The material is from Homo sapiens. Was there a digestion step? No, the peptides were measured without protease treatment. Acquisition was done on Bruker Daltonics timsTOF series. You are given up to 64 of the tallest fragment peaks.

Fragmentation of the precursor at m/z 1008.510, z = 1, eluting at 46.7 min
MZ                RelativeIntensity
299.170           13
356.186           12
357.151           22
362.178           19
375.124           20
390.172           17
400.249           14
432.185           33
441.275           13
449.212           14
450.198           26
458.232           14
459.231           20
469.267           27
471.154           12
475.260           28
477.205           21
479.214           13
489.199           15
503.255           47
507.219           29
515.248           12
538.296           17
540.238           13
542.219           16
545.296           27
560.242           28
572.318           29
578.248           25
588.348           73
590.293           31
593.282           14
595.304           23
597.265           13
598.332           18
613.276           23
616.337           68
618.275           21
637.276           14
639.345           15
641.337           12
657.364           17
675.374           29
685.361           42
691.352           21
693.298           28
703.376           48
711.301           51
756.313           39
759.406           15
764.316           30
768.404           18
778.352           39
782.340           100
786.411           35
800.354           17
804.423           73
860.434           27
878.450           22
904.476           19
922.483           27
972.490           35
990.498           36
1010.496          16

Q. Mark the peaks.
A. 540.24 y4, 597.27 y5 +G, 711.30 y7 +GG, 782.34 y8 +A, 469.27 b6, 616.34 b7 +F, 703.38 b8 +S, 804.42 b9 +T, 693.30 y7-H2O, 764.32 y8-H2O, 598.33 b7-H2O, 685.36 b8-H2O, 786.41 b9-H2O, 441.28 a6, 588.35 a7, 675.37 a8, 990.50 prec-H2O, 299.17 internal-LAGG

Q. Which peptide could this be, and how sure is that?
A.
#1 LLAGGGFSTW, confident, 99%

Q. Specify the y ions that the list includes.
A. y4, y5, y7 and y8.

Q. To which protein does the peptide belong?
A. Exostosin-2 (EXT2, Q93063), residues 211 to 220.